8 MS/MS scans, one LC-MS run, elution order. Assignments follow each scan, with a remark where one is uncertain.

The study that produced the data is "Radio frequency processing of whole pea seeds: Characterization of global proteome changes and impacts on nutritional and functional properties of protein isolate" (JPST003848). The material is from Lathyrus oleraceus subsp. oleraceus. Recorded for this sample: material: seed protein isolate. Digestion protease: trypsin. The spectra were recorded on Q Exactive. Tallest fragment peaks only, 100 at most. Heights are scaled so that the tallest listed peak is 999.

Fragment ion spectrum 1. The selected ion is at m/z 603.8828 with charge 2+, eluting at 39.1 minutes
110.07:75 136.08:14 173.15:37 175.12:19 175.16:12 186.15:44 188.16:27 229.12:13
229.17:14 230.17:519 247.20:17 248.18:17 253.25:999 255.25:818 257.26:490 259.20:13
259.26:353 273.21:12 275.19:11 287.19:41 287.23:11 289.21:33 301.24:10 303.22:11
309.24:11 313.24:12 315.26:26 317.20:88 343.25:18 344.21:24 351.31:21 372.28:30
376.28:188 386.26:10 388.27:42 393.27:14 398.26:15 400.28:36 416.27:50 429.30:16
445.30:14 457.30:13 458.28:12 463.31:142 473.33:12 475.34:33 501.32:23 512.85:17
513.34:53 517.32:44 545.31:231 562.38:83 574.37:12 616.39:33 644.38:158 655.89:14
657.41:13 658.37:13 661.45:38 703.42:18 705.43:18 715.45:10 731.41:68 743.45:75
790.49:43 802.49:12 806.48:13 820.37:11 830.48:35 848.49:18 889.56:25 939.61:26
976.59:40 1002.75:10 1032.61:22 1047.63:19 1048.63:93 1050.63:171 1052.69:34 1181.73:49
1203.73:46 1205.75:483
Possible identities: {"(+229.16)-SVEVVSK(+229.16) as its M+1 isotope": "99%"}
Formula: C48[13C]8H98N10[15N]2O16; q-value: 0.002; Protein's organism: Pisum sativum
Fragment assignments: 230.17 (cleaved tag), 289.21 (a1+), 317.20 (b1+), 376.28 (y1+), 388.27 (a2+), 398.26 (b2-H2O+), 416.27 (b2+), 445.30 (y2-H2O+), 463.31 (y2+), 517.32 (a3+), 545.31 (b3+), 562.38 (y3+), 616.39 (a4+), 644.38 (b4+), 661.45 (y4+), 715.45 (a5+), 743.45 (b5+), 790.49 (y5+), 802.49 (a6+), 830.48 (b6+), 889.56 (y6+), 1205.75 (p+)

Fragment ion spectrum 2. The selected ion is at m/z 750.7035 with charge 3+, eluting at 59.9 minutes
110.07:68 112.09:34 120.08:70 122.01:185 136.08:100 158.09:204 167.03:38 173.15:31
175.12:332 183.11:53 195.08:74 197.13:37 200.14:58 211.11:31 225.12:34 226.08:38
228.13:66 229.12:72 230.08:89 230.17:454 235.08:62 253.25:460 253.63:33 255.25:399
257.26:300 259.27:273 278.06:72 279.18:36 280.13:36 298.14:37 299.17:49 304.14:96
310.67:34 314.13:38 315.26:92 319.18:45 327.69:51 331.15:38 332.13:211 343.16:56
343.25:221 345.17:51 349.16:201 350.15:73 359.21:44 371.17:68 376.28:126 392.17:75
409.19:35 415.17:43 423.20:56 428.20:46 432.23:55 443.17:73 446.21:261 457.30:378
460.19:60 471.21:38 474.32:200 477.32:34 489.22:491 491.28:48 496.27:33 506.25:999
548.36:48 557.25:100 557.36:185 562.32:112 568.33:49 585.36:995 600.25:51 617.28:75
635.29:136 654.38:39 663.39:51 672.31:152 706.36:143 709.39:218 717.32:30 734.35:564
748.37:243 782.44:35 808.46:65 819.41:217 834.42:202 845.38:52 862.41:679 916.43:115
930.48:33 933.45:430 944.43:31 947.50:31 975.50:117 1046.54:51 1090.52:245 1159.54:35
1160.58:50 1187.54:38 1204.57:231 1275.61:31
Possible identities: {"[+229.1629]-LNQC[+45.9877]QLDNINALEPD[-18.0106]HR": "40%", "something unlisted": "60%"}
Fragment assignments: 110.07 (imm(H)), 112.09 (imm(R-NH3)), 158.09 (y1-NH3+), 175.12 (y1+), 195.08 (int. PD[-18.0106]), 200.14 (int. NI-CO), 228.13 (int. NI), 229.12 (int. LD), 230.08 (int. DN), 230.17 (cleaved tag), 235.08 (int. D[-18.0106]H), 253.63 (y4++), 278.06 (int. QC[+45.9877]), 299.17 (int. INA), 315.26 (a1+), 332.13 (int. PD[-18.0106]H), 343.16 (int. LDN), 343.25 (b1+), 392.17 (y3-NH3+), 409.19 (y3+), 457.30 (b2+), 489.22 (y4-NH3+), 506.25 (y4+), 557.36 (a3+), 568.33 (b3-NH3+), 585.36 (b3+), 617.28 (y5-H2O+), 635.29 (y5+), 706.36 (a4+), 717.32 (b4-NH3+), 734.35 (b4+), 748.37 (y6+), 819.41 (y7+), 834.42 (a5+), 845.38 (b5-NH3+), 862.41 (b5+), 916.43 (y8-NH3+), 933.45 (y8+), 947.50 (a6+), 975.50 (b6+), 1046.54 (y9+), 1090.52 (b7+), 1160.58 (y10+), 1187.54 (b8-NH3+), 1204.57 (b8+), 1275.61 (y11+)

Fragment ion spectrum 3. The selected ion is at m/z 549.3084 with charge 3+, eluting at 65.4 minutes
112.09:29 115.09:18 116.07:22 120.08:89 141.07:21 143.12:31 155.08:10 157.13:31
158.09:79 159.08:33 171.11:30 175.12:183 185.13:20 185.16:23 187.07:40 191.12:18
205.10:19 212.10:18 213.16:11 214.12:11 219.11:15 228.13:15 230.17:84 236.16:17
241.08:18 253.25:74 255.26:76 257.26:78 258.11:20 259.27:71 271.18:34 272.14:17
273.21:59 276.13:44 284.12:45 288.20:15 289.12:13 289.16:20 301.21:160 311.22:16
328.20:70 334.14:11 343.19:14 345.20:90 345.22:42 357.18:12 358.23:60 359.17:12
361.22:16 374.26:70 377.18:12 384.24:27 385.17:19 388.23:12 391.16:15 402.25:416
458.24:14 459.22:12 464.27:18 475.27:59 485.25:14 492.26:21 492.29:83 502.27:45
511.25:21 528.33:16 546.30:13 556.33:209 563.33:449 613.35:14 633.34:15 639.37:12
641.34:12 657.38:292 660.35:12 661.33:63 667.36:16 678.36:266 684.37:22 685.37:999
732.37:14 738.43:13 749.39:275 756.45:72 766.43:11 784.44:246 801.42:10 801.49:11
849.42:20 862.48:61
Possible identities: {"(+229.16)-ATPGEVLAN(+0.98)AFGLR": "99%"}
Formula: C71[13C]4H121N18[15N]O22; Precursor error: -0.3 ppm; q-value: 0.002
Fragment assignments: 112.09 (imm(R-NH3)), 120.08 (imm(F)), 143.12 (int. GL-CO), 155.08 (int. PG), 157.13 (int. LA-CO), 158.09 (y1-NH3+), 159.08 (int. GE-CO), 171.11 (int. GL), 175.12 (y1+), 185.13 (int. LA), 185.16 (int. VL-CO), 187.07 (int. GE), 191.12 (int. AF-CO), 205.10 (int. FG), 213.16 (int. VL), 219.11 (int. AF), 230.17 (cleaved tag), 258.11 (int. AN(+0.98)A), 271.18 (y2-NH3+), 273.21 (a1+), 276.13 (int. AFG), 284.12 (int. PGE), 288.20 (y2+), 301.21 (b1+), 328.20 (y3-NH3+), 334.14 (int. N(+0.98)AF), 345.22 (y3+), 374.26 (a2+), 384.24 (b2-H2O+), 385.17 (int. TPGE), 391.16 (int. N(+0.98)AFG), 402.25 (b2+), 475.27 (y4-NH3+), 492.29 (y4+), 528.33 (a4+), 546.30 (y5-NH3+), 556.33 (b4+), 563.33 (y5+), 657.38 (a5+), 661.33 (y6-NH3+), 667.36 (b5-H2O+), 678.36 (y6+), 685.37 (b5+), 732.37 (y7-NH3+), 749.39 (y7+), 756.45 (a6+), 766.43 (b6-H2O+), 784.44 (b6+), 862.48 (y8+)

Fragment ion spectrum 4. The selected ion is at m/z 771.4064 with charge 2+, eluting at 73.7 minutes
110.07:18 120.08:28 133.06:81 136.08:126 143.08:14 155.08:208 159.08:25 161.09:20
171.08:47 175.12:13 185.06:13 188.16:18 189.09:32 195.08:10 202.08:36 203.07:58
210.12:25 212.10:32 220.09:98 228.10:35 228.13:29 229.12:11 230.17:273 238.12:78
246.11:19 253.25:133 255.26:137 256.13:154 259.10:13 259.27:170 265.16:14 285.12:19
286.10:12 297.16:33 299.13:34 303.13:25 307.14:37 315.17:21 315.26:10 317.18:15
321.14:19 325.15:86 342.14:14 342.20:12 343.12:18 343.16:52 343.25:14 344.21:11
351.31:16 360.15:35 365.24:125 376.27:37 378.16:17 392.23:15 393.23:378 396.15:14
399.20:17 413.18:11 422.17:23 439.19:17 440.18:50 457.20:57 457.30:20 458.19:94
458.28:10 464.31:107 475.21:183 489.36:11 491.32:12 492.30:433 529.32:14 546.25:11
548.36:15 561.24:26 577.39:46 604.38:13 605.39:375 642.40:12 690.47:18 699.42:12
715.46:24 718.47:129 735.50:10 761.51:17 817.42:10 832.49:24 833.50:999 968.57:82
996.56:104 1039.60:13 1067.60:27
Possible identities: {"(+229.16)-YVLLDYAPGTSN": "99%"}
Formula: C68[13C]4H109N14[15N]O22; Precursor error: +0.4 ppm; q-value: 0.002
Fragment assignments: 133.06 (y1+), 136.08 (imm(Y)), 155.08 (int. PG), 159.08 (int. GT), 161.09 (int. TS-CO), 171.08 (int. TS-H2O), 189.09 (int. TS), 202.08 (y2-H2O+), 203.07 (y2-NH3+), 220.09 (y2+), 228.10 (int. GTS-H2O), 229.12 (int. LD), 230.17 (cleaved tag), 238.12 (int. PGT-H2O), 246.11 (int. GTS), 256.13 (int. PGT), 303.13 (y3-H2O+), 321.14 (y3+), 342.20 (int. LLD), 343.16 (int. PGTS), 360.15 (y4-H2O+), 365.24 (a1+), 378.16 (y4+), 393.23 (b1+), 457.20 (y5-H2O+), 458.19 (y5-NH3+), 464.31 (a2+), 475.21 (y5+), 492.30 (b2+), 546.25 (y6+), 577.39 (a3+), 605.39 (b3+), 690.47 (a4+), 718.47 (b4+), 833.50 (b5+), 968.57 (a6+), 996.56 (b6+), 1039.60 (a7+), 1067.60 (b7+)

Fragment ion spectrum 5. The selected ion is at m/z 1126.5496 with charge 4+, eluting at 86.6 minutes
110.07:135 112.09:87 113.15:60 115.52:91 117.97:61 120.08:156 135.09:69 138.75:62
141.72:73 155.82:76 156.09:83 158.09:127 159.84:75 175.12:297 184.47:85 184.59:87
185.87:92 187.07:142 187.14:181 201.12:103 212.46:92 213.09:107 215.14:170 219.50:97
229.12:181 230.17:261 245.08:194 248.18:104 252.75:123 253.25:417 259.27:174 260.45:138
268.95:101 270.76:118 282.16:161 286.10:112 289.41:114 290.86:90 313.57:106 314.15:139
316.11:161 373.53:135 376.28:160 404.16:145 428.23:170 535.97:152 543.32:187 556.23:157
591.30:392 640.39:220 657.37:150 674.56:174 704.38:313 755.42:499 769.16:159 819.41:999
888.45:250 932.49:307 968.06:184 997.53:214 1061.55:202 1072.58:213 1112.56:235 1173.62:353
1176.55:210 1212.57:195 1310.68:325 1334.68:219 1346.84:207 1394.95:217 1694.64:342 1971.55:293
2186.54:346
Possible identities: {"(+229.16)-M(+15.99)DVIDLEDETIDAEILNSMAVTNEHFHTALGSSNPSALR as its M+2 isotope": "65%", "(+229.16)-M(+15.99)DVIDLEDETIDAEILNSMAVTN(+0.98)EHFHTALGSSNPSALR as its M+1 isotope": "10%", "(+229.16)-M(+15.99)DVIDLEDETIDAEILN(+0.98)SMAVTNEHFHTALGSSNPSALR as its M+1 isotope": "10%"}
The 1 Da shift has two readings: isotope or deamidation.
Protein's organism: Pisum sativum
Fragment assignments (first sequence): 110.07 (imm(H)), 112.09 (imm(R-NH3)), 120.08 (imm(F)), 158.09 (y1-NH3+), 175.12 (y1+), 230.17 (cleaved tag), 316.11 (int. DAE), 404.16 (int. NSMA), 428.23 (b2-CH4SO+), 543.32 (y5+), 591.30 (b3+), 640.39 (b4-CH4SO+), 657.37 (y6+), 704.38 (b4+), 755.42 (b5-CH4SO+), 819.41 (b5+), 888.45 (y9+), 932.49 (b6+), 997.53 (b7-CH4SO+), 1061.55 (b7+), 1072.58 (y11+), 1173.62 (y12+), 1212.57 (y23-NH3++), 1310.68 (y13+)

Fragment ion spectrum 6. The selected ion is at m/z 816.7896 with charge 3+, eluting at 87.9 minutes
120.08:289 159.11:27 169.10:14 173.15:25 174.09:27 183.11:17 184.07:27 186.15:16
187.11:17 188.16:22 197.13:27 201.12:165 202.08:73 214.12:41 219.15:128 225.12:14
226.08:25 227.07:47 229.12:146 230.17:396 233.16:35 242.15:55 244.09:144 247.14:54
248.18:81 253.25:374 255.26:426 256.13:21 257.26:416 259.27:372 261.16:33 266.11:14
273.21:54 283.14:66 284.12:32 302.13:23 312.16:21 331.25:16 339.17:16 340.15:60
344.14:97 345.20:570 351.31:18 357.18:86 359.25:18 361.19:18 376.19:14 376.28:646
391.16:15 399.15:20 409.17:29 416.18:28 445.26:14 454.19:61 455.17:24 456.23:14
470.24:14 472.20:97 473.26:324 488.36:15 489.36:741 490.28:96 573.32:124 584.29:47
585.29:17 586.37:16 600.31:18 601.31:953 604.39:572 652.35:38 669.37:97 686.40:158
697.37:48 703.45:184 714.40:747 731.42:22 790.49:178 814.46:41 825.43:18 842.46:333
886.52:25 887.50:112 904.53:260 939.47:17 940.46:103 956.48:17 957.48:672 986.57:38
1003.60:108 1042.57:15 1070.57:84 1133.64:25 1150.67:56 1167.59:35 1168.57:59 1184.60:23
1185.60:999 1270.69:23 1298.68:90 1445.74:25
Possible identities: {"(+229.16)-N(+0.98)QQLQDLDLFVNSVDLK(+229.16)": "50%", "(+229.16)-N(+0.98)QQLQDLDIFVNSVDIK(+229.16)": "50%"}
These differ only by I and L, which have the same mass.
Fragment assignments (first sequence): 120.08 (imm(F)), 159.11 (int. SV-CO), 169.10 (int. SV-H2O), 174.09 (int. NS-CO), 184.07 (int. NS-H2O), 187.11 (int. SV), 201.12 (int. DL-CO), 202.08 (int. NS), 214.12 (int. VN), 219.15 (int. FV-CO), 229.12 (int. DL), 230.17 (cleaved tag), 233.16 (int. LF-CO), 242.15 (int. QL), 244.09 (int. QD), 247.14 (int. FV), 261.16 (int. LF), 284.12 (int. SVD-H2O), 302.13 (int. SVD), 344.14 (int. DLD), 345.20 (b1+), 357.18 (int. LQD), 359.25 (y1-NH3+), 361.19 (int. FVN), 376.19 (int. DLF), 376.28 (y1+), 416.18 (int. NSVD), 445.26 (a2+), 456.23 (b2-NH3+), 472.20 (int. QDLD), 473.26 (b2+), 489.36 (y2+), 573.32 (a3+), 584.29 (b3-NH3+), 586.37 (y3-H2O+), 601.31 (b3+), 604.39 (y3+), 686.40 (a4+), 697.37 (b4-NH3+), 703.45 (y4+), 714.40 (b4+), 790.49 (y5+), 814.46 (a5+), 825.43 (b5-NH3+), 842.46 (b5+), 886.52 (y6-H2O+), 887.50 (y6-NH3+), 904.53 (y6+), 939.47 (b6-H2O+), 940.46 (b6-NH3+), 957.48 (b6+), 986.57 (y7-NH3+), 1003.60 (y7+), 1042.57 (a7+), 1070.57 (b7+), 1133.64 (y8-NH3+), 1150.67 (y8+), 1167.59 (b8-H2O+), 1168.57 (b8-NH3+), 1185.60 (b8+), 1270.69 (a9+), 1298.68 (b9+), 1445.74 (b10+)

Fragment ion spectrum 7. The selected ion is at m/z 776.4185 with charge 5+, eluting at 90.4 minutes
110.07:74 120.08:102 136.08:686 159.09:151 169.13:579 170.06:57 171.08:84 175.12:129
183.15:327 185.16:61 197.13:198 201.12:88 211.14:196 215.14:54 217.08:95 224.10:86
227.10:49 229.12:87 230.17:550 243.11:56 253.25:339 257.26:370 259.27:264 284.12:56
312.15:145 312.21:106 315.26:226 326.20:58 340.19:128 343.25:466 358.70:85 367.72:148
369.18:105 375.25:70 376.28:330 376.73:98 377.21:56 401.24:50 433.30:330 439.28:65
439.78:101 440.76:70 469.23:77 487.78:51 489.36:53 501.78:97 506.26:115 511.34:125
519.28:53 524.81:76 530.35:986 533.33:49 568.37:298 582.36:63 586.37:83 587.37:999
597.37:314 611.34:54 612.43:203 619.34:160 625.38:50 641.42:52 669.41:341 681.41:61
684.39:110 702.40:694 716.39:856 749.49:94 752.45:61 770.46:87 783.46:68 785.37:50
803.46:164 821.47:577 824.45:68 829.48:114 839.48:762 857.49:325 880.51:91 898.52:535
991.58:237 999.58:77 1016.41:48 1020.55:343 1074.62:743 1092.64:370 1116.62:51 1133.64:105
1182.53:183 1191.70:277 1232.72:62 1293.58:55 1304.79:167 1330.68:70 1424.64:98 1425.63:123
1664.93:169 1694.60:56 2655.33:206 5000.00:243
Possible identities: {"(+229.16)-IVGLHQNTVIGSTDITDTWEPLEEGLLPLETTR as its M+1 isotope": "99%"}
Formula: C169[13C]4H279N42[15N]O57; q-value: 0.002; Protein's organism: Pisum sativum
Fragment assignments: 110.07 (imm(H)), 159.09 (imm(W)), 175.12 (y1+), 230.17 (cleaved tag), 315.26 (a1+), 340.19 (int. EPL), 343.25 (b1+), 358.70 (y6++), 375.25 (b5++), 377.21 (y3+), 439.28 (b6++), 439.78 (b6++ isotope), 469.23 (int. EPLE), 487.78 (b7-NH3++), 506.26 (y4+), 612.43 (b4+), 619.34 (y5+), 681.41 (b11++), 716.39 (y6+), 749.49 (b5+), 824.45 (b14-NH3++), 829.48 (y7+), 880.51 (b15-H2O++), 991.58 (b7+), 999.58 (y9+), 1074.62 (b8-H2O+), 1092.64 (b8+), 1191.70 (b9+), 1304.79 (b10+), 1664.93 (b14+)

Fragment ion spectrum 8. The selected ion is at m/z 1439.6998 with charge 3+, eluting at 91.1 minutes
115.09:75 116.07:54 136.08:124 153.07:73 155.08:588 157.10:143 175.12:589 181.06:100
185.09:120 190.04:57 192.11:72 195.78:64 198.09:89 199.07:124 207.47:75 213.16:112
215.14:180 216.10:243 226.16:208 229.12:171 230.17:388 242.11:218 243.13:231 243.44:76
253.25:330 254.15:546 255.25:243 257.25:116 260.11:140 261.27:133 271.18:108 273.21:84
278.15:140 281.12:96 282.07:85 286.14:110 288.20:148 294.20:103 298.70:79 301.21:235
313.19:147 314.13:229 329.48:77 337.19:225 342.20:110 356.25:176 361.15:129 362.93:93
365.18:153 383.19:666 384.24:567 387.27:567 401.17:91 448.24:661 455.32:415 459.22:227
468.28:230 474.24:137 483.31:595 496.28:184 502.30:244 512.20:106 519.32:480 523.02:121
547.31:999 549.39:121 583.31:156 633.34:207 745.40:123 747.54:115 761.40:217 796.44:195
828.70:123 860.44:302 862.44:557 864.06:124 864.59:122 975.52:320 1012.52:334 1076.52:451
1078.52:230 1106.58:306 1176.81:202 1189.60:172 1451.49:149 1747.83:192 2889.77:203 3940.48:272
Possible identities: {"(+229.16)-AM(+15.99)VPTDSEIENTNISPGVELVESSSSYQMLTQMDVLR as its M+1 isotope": "70%", "(+229.16)-AM(+15.99)VPTDSEIEN(+0.98)TNISPGVELVESSSSYQMLTQMDVLR": "10%", "(+229.16)-AM(+15.99)VPTDSEIENTN(+0.98)ISPGVELVESSSSYQMLTQMDVLR": "5%", "something unlisted": "15%"}
The 1 Da shift has two readings: isotope or deamidation.
Protein's organism: Pisum sativum
Fragment assignments (first sequence): 136.08 (imm(Y)), 175.12 (y1+), 230.17 (cleaved tag), 242.11 (int. SPG), 254.15 (int. PGV), 271.18 (y2-NH3+), 273.21 (a1+), 286.14 (int. GVE), 288.20 (y2+), 301.21 (b1+), 314.13 (int. PTD), 342.20 (int. VEL), 361.15 (int. TQM), 383.19 (int. PGVE), 384.24 (b2-CH4SO+), 387.27 (y3+), 401.17 (int. PTDS), 448.24 (b2+), 474.24 (int. QMLT), 483.31 (b3-CH4SO+), 496.28 (int. PGVEL), 502.30 (y4+), 519.32 (a3+), 547.31 (b3+), 633.34 (y5+), 745.40 (b5+), 761.40 (y6+), 796.44 (b6-CH4SO+), 860.44 (b6+), 862.44 (y7+), 975.52 (y8+), 1012.52 (b8-CH4SO+), 1076.52 (b8+), 1106.58 (y9+), 1189.60 (b9+)